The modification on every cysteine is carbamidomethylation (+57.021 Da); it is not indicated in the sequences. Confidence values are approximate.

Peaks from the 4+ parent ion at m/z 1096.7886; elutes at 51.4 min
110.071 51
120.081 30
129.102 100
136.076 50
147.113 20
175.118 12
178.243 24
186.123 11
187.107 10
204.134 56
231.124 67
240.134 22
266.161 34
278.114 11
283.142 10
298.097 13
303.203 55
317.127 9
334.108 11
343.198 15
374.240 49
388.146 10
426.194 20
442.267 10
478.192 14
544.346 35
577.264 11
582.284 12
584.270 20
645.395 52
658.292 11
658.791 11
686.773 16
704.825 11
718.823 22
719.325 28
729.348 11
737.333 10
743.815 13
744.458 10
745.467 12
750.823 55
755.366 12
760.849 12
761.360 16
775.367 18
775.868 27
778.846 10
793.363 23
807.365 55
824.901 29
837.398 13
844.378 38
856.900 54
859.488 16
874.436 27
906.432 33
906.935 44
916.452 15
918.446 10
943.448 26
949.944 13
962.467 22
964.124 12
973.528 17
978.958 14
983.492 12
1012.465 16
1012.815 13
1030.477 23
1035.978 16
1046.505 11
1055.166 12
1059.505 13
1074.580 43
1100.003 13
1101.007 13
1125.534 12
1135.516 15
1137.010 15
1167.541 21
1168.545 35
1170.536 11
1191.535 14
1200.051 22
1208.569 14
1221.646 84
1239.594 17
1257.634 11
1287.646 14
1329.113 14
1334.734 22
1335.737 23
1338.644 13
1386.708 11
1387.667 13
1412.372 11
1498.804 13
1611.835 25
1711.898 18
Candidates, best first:
* KHCGVFDVSHM(ox)GEIVVSGNEAEKFVNYIFTNDVTGLAVGK, 99%
Modifications: oxidation on M11
Formula: C194H299N51O61S2
Precursor error: -1.2 ppm
Explained intensity: 63%
Cleavages seen: 29 of 39
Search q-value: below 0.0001
Protein: Aminomethyltransferase (gcvT, A0A246ET92)
Precursor neutral mass: 4383.125 Da
Residues the ladder does not order: K1-H2, G4-V5, M11-E13, G18-E20, K23-V25, N26-Y27, G35-L36
Ions assigned:
y1-H2O 129.102
y12 1221.646
y2 204.134
b14++ 807.365
y3 303.203
b13++ 750.823
b15++ 856.900
y7 645.395
Imm-H 110.071
Imm-Y 136.076
y4 374.240
b16++ iso1 906.935
y11 1074.580
b7 844.378
y6 544.346
b2 266.161
b16++ 906.432
Imm-F 120.081
b8 943.448
y15 1611.835
b9 1030.477
y13 iso1 1335.737
y13 1334.734
b22++ 1200.051
b10 1167.541
y1 147.113
b3 426.194
b10++ 584.270
y10 973.528
b9-H2O 1012.465
y9 859.488
b21++ 1135.516
internal VVSG 343.198
b22-NH3++ 1191.535
b24-NH3++ 1329.113
internal FTND 478.192
internal HC 298.097
b17++ 949.944
b20++ 1100.003
b28+++ 1055.166
b5 582.284
internal NY 278.114
y2-H2O 186.123
b6 729.348
internal M(ox)GE 334.108
y2-NH3 187.107
y8 744.458
internal SGNE 388.146
internal CGV 317.127

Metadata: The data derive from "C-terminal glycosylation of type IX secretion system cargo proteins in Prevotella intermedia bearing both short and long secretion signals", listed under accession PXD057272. Sample organism: Prevotella intermedia ATCC 25611 = DSM 20706. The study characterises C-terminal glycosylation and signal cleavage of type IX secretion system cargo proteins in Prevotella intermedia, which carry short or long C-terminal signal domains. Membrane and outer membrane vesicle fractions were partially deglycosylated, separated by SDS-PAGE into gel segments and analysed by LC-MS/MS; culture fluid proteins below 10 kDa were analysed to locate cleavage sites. Recorded for this sample: strain: ATCC 25611; medium: brain-heart infusion and tryptic soy broth with hemin, vitamin K and cysteine; time: 24 h growth. Peptides were produced with trypsin as the protease. Note that the instrument was Orbitrap Fusion Lumos.